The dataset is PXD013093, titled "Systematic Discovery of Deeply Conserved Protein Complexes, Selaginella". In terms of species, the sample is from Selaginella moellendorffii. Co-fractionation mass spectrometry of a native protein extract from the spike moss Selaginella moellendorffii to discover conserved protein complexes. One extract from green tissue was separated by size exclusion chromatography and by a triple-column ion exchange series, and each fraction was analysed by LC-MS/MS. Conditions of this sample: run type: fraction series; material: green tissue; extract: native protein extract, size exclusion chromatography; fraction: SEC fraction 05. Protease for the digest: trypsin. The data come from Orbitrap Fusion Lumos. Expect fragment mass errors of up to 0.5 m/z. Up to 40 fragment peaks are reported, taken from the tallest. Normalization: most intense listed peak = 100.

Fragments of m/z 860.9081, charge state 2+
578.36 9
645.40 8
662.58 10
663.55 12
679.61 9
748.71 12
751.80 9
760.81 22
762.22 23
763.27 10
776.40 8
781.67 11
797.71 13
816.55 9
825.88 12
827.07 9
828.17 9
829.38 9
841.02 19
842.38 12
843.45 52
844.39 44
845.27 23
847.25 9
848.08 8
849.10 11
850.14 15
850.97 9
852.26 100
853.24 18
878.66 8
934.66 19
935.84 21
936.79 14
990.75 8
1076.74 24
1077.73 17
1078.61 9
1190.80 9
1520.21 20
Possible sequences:
1) VVEGFLSM(ox)YTASDASK, very likely, 90%
Modifications: oxidation on M8
Monoisotopic mass: 1719.8026 Da
Mass error: -0.5 ppm
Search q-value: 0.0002
Measured neutral mass: 1719.802 Da
Peak assignments: [(852.26, "prec-H2O++"), (842.38, "y8"), (578.36, "y6"), (645.40, "b6")]